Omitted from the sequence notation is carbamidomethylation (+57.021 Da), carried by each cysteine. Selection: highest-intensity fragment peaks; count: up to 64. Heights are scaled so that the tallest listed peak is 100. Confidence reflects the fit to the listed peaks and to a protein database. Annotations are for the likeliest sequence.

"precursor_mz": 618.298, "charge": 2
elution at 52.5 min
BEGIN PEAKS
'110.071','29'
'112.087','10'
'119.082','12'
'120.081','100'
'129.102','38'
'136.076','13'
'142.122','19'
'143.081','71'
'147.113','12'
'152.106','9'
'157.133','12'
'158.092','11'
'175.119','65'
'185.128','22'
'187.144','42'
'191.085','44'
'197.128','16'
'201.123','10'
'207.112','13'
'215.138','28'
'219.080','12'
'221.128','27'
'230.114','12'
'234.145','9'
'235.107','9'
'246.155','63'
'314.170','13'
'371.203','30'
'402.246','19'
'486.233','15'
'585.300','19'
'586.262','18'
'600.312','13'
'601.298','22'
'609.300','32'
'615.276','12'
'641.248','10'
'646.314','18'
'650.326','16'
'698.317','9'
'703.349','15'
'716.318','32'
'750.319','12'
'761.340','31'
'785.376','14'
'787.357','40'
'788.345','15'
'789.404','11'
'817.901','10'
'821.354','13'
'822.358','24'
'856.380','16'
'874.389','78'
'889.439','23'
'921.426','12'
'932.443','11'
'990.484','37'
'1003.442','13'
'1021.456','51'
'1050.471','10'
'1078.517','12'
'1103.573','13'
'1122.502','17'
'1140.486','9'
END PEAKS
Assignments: y1 +K = 147.113; y2 +S = 234.145; y3 +H = 371.203; y4 +D = 486.233; y5 +E = 615.276; y6 +T = 716.318; y7 +A = 787.357; y8 +S = 874.389; y9 +F = 1021.456; y10 +T = 1122.502; b2 +LT = 215.138; y1-H2O = 129.102; y8-H2O = 856.380; y9-H2O = 1003.442; b2-H2O = 197.128; a2 = 187.144; imm H = 110.071; imm F = 120.081
Possible sequences:
1. LTFSATEDHSK 99%
Modified residues: none
Chemical formula: C53H82N14O20
Monoisotopic mass: 1234.5830 Da
Explained intensity: 39%
Observed mass: 1234.581 Da
Likely also present: RLAEDEAFQR (2+, m/z 617.81): y1 = 175.119; b5 = 585.300; y5 = 650.326; b7 = 785.376; b8 = 932.443; y9 = 1078.517

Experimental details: The biological material was derived from Mus musculus. The protease used was trypsin. Mass spectrometer: Orbitrap Exploris 480. Fragmentation method: HCD.